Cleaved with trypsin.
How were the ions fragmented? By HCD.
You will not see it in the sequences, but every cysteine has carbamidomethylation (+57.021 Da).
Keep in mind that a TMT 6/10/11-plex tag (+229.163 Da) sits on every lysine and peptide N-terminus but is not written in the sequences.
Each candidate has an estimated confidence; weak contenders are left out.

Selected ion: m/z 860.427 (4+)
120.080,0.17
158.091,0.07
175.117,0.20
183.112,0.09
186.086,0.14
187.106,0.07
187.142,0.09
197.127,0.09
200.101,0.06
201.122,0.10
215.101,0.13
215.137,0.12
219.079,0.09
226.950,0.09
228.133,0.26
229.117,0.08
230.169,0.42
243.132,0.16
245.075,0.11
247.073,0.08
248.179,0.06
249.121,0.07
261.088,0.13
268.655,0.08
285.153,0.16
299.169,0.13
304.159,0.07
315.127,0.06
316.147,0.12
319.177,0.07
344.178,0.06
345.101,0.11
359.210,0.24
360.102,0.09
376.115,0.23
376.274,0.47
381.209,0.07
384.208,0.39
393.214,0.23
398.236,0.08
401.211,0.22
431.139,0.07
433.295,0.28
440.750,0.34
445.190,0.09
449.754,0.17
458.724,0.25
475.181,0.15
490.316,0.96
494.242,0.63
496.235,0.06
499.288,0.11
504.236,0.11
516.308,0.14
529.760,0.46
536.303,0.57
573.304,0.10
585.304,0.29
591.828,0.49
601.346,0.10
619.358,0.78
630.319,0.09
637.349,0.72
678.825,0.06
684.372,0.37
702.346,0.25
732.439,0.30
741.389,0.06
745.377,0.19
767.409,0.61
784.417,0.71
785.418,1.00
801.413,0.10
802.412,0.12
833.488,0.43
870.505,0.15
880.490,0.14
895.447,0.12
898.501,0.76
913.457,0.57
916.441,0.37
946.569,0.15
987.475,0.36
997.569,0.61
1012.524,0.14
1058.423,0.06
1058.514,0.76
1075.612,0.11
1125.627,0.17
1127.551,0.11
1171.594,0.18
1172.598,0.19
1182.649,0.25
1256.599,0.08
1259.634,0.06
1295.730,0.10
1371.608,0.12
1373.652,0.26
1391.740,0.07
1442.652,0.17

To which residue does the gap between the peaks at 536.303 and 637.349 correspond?
For a gap of 101.046, the match is threonine (T), with residue mass 101.048.

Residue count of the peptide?
The peptide has 26 residues.

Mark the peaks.
y1	376.274
y2	536.303
y2²⁺	268.655
y3	637.349
y3²⁺	319.177
y4	784.417
y5	913.457
y6	1012.524
y7	1127.551
y8	1256.599
y9	1371.608
y10	1442.652
b1	359.210
b3	585.304
b4	684.372
b5	785.418
b6	898.501
b7	997.569
b8	1125.627
b9	1182.649
b10	1295.730
y5-H2O	895.447
b5-H2O	767.409
b6-H2O	880.490
a6	870.505
VQG internal	285.153
QGL internal	299.169
QAD internal	315.127
DED internal	360.102
DME internal	376.115
IVQG internal	398.236
ADED internal	431.139
VDME internal	475.181
imm F	120.080
whole tag	230.169

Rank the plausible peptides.
EPEVTIVQGLVDMEVQADEDVEFTCK [0.99]

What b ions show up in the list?
b1, b3, b4, b5, b6, b7, b8, b9 and b10.

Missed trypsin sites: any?
None were missed.

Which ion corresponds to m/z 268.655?
The ion observed at m/z 268.655 is y2²⁺. It represents the last 2 residues (CK), charge 2+.

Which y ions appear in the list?
y1, y2, y3, y4, y5, y6, y7, y8, y9 and y10.